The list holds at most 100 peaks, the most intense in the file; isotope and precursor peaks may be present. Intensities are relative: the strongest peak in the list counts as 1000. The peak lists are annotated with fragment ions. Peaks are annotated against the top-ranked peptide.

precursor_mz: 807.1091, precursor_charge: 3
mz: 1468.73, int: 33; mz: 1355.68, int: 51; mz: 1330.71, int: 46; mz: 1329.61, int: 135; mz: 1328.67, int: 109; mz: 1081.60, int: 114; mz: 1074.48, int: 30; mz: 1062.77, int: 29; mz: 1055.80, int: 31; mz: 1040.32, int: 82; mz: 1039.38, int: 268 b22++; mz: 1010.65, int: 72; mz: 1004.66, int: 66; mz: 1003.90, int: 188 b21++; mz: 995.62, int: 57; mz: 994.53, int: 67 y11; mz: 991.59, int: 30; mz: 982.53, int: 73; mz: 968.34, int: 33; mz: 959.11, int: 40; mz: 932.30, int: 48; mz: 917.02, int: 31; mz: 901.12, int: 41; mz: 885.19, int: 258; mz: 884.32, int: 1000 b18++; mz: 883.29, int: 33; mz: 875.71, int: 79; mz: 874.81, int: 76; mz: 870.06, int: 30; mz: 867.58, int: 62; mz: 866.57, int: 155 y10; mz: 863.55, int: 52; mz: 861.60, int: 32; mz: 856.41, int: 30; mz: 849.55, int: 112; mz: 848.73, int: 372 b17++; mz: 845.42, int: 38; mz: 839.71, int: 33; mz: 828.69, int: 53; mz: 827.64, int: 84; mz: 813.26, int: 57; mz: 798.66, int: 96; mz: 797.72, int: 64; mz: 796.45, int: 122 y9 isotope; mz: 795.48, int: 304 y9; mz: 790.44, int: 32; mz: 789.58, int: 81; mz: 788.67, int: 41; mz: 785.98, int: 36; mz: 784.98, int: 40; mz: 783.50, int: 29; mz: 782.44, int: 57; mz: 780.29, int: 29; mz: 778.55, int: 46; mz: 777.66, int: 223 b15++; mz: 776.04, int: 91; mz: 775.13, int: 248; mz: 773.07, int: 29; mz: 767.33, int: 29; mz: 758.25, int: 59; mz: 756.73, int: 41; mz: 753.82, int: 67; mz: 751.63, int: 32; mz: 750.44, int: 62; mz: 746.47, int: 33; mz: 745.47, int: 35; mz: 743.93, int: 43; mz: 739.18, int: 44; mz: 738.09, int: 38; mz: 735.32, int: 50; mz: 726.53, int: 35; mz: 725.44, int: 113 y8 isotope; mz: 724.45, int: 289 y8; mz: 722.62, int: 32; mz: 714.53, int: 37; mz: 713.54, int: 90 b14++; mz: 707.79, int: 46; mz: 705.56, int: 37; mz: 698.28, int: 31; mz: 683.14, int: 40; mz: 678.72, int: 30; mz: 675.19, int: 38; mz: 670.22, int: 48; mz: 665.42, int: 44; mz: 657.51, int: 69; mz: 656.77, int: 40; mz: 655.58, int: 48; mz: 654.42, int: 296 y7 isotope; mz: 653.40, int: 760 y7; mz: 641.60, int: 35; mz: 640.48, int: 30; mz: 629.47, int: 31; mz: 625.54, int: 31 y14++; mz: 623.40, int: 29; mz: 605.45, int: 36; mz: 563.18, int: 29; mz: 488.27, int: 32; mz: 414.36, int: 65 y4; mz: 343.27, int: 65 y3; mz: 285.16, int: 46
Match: ISYAQPKPGEVAALQAAAPAAAPAR (firm, 99%)
Modified residues: none; Chemical formula: C108H175N31O32; Monoisotopic mass: 2418.3019 Da; Share of listed intensity explained: 50%; From protein: RRM domain-containing protein (CHLRE_10g466450v5, A0A2K3DC97); Position in protein: 613-637; Protein's organism: Chlamydomonas reinhardtii; Observed mass: 2418.305 Da; Residues the ladder does not order: I1-V11, A12-L14, P19-A21, P23-R25

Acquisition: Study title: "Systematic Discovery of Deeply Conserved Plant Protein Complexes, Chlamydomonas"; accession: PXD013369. The sample comes from Chlamydomonas reinhardtii. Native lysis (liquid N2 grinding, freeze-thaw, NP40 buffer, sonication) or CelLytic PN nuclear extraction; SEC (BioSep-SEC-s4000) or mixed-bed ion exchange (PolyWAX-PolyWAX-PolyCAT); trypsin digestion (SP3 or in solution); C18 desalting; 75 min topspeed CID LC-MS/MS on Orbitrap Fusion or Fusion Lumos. Sample conditions: run type: fraction series; strain: UTEX 2337 (cell wall-less); material: whole cells; extract: nuclear extract (CelLytic PN kit); method: size exclusion fractionation (BioSep-SEC-s4000), Orbitrap Fusion; fraction: 27. Enzyme: trypsin. Fragment tolerance: 0.5 m/z.